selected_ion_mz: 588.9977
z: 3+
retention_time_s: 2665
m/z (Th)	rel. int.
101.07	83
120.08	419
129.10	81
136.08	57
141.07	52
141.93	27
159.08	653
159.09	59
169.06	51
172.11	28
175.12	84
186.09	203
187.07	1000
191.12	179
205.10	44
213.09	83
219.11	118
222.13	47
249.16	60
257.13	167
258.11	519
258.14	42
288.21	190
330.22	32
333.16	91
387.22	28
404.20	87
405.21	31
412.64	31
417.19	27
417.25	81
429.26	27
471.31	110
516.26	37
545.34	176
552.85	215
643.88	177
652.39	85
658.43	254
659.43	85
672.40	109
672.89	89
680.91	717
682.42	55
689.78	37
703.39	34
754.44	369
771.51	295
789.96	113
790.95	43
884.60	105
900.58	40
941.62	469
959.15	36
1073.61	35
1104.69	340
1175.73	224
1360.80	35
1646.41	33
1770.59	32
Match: DAAFGQAYGLLIKELR
Certainty: 99%
Mods: none; Monoisotopic mass: 1763.9570 Da; Error: +8.1 ppm; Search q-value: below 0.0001; Source protein: Thiol peroxidase (C3Y92_17905, A0A4P6HS53); Residues: 115-130; Order not shown by the fragments: D1-A2
Peak assignments:
175.12: y1
288.21: y2
417.25: y3
545.34: y4
658.43: y5
771.51: y6
884.60: y7
941.62: y8
471.31: y8++
1104.69: y9
552.85: y9++
1175.73: y10
652.39: y11++
1360.80: y12
680.91: y12++
754.44: y13++
789.96: y14++
187.07: b2
258.11: b3
643.88: y11-NH3++
672.40: y12-NH3++
169.06: b2-H2O
159.08: a2
186.09: int GQ
191.12: int AF-CO
205.10: int FG
219.11: int AF
257.13: int GQA
333.16: int FGQ
404.20: int AFGQ
405.21: int AYGL
101.07: Q immonium
120.08: F immonium
136.08: Y immonium

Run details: Sample conditions: material: cells; genotype: wild type; treatment: electron donor: methanol; dose: 20 mM; medium: sulfate basal medium with cobalt and vitamin B12; time: mid-exponential phase. Proteolysis was carried out with trypsin. Setup: Orbitrap Exploris 480, HCD.